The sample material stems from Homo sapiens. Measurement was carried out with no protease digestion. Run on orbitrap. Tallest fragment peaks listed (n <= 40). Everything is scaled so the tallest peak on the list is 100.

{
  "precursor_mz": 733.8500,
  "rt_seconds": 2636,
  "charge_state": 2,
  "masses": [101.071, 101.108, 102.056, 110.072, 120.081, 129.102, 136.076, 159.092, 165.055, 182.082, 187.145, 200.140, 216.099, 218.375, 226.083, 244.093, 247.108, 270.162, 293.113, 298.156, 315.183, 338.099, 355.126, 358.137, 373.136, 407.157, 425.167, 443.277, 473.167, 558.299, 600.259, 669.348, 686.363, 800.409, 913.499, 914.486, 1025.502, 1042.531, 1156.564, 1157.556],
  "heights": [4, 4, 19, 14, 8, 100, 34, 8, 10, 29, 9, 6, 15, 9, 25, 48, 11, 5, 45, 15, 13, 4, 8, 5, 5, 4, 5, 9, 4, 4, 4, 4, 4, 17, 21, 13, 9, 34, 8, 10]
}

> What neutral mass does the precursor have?
1465.685 Da, where the mass equals 2 times (m/z − 1.00728).

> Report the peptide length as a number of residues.
11 amino acid residues.

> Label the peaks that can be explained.
y1+	182.082
y3+	425.167
b2+	315.183
b3+	443.277
b4+	558.299
b5+	686.363
b6+	800.409
b7+	913.499
b8+	1042.531
b9+	1157.556
y2-NH3+	293.113
y3-H2O+	407.157
b2-NH3+	298.156
b8-NH3+	1025.502
a1+	101.108
internal DQ-CO	216.099
internal DQ	244.093
internal EDQ-H2O	355.126
internal DQN	358.137
internal EDQ	373.136
immonium Q	101.071
immonium E	102.056
immonium Y	136.076
immonium W	159.092

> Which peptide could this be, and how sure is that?
KWKDQNIEDQY 99%

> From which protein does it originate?
Zinc finger protein 799 (ZNF799, Q96GE5), residues 46 to 56 (not unique: other genes encoding it, 2).